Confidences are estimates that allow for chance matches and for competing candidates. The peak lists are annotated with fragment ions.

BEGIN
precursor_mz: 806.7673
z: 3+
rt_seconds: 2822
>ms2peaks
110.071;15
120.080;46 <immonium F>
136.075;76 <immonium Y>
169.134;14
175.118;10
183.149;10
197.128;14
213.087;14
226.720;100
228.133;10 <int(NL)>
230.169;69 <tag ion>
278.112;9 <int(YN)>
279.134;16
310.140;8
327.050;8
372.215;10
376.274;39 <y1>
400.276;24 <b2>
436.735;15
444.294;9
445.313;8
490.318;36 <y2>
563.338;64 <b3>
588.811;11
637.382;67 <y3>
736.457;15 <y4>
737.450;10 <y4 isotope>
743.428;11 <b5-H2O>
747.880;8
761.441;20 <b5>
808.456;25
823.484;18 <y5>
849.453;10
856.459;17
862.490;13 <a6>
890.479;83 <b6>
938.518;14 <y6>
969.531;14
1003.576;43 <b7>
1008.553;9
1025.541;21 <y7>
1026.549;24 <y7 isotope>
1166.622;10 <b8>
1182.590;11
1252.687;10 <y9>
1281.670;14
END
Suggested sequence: [+229.1629]-GIYPTEIYNLSDSVFNK[+229.1629] (prob. 99%)
Modified residues: a TMT 6/10/11-plex tag on the N-terminus and a TMT 6/10/11-plex tag on K17
Monoisotopic mass: 2417.2884 Da
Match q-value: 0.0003
Order not shown by the fragments: G1-I2, P4-T5, N9-L10

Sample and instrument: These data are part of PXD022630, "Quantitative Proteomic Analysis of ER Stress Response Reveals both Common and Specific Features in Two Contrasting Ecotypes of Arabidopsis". The sample material stems from Arabidopsis thaliana. Sample conditions: material: whole seedlings. Enzymatic digestion was performed using trypsin. Tandem mass spectra were obtained on Q Exactive by means of HCD fragmentation.